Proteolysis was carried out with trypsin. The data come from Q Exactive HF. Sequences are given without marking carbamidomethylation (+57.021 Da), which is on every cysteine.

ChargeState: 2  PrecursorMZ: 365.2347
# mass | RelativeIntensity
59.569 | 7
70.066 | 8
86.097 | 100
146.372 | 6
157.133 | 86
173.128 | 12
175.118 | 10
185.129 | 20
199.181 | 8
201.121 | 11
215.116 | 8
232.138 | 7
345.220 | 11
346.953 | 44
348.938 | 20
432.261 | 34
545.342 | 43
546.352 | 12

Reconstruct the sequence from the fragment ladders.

The precursor's neutral mass is 728.455 Da, given m/z 365.2347 and charge 2+.

y series, read from the C-terminus, starting from water plus a proton (19.018):
y1 175.118: +156.100 = R
y2 232.138: +57.020 = G
y3 345.220: +113.082 = L/I
y4 432.261: +87.041 = S
y5 545.342: +113.081 = L/I
Interval from the last y ion to the full peptide (MH+): 184.12 = possibly A + L/I (order not shown)

These steps get as far as <gap 184.12>LSLGR, leaving the gaps open. Mass does not tell L from I, so L stands for either.

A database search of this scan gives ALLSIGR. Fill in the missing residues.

Gap 184.12 -> AL (184.121)
Total: 728.454 Da calculated, 728.455 Da from the precursor.

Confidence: confident, 99%
What each peak is: 86.097 -> L/I immonium, 157.133 -> a2, 173.128 -> int LS-28, 175.118 -> y1, 185.129 -> b2, 201.121 -> int LS, 215.116 -> y2-17, 232.138 -> y2, 345.220 -> y3, 432.261 -> y4, 545.342 -> y5